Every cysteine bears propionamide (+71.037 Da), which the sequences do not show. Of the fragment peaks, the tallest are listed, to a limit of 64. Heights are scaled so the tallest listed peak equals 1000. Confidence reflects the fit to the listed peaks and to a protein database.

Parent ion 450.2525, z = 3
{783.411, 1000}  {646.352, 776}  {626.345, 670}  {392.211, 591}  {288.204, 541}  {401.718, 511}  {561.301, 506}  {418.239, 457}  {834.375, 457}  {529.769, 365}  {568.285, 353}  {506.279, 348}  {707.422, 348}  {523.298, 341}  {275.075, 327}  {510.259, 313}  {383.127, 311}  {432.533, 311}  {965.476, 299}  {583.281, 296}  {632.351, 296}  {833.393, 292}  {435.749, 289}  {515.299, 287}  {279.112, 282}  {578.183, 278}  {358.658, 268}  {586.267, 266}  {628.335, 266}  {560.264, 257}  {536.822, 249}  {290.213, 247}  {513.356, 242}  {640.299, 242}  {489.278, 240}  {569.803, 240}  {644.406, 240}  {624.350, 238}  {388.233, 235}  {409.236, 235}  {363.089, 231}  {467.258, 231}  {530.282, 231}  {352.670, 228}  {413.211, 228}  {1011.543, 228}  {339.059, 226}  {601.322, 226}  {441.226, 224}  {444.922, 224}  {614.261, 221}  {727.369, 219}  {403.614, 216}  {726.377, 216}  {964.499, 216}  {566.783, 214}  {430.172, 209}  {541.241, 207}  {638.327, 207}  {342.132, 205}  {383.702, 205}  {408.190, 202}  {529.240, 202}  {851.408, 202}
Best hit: PLQNLHDKDLR
Conf.: almost certain
Lower-ranked matches: none
PTMs: none
Chemical formula: C58H97N19O18
Calculated monoisotopic mass: 1347.7259 Da
Mass error: +7.2 ppm
Explained intensity: 20%
Bond coverage: 5 of 10
Source protein: Endophilin-A1 (SH3GL2, Q99962)
Species: Homo sapiens
Precursor neutral mass: 1347.736 Da
Specificity: one end was not made by the enzyme
Stretches of unproven order: Q3-L5, D7-D9, L10-R11
Identified fragments: 288.204 -> y2, 392.211 -> y6(2+), 569.803 -> y9(2+), 626.345 -> y10(2+), 646.352 -> y5, 783.411 -> y6

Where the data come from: Sampled organism(s): Homo sapiens. Recorded for this sample: material: cerebral cortex; clinical group: chronic traumatic encephalopathy; extract: sarkosyl-insoluble fraction. The protein sample was treated with trypsin for digestion. For these measurements the instrument was timsTOF Pro.